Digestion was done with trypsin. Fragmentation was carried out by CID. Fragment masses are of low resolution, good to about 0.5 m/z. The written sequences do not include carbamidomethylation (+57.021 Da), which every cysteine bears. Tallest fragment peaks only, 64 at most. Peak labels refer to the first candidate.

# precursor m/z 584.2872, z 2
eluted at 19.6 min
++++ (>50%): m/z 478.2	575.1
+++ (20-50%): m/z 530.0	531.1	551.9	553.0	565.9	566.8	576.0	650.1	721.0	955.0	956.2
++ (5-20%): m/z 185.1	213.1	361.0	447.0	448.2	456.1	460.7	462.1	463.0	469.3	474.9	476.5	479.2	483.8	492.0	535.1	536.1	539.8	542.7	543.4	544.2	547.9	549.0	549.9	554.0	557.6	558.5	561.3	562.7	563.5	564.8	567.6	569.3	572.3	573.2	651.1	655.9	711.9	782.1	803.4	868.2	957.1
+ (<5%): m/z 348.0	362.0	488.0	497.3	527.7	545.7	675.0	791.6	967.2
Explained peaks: 361.0 y3 +ADR, 448.2 y4 +S, 650.1 y6 +TT, 721.0 y7 +A, 868.2 y8 +M[Oxidation], 955.0 y9 +S, 478.2 y9 2+, 527.7 y10 2+ +V, 213.1 b2 +LV, 447.0 b4 +SM[Oxidation], 185.1 a2, 575.1 p-H2O 2+, 651.1 y6 M+1, 956.2 y9 M+1
Plausible peptides:
* LVSM[Oxidation]ATTSADR 99%
Formula: C46H82N14O19S; Calculated mass: 1166.5601 Da; Matched intensity: 39%; Backbone bonds with an ion: 7 of 10; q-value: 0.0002; Neutral mass: 1166.560 Da; Stretches of unproven order: A9-R11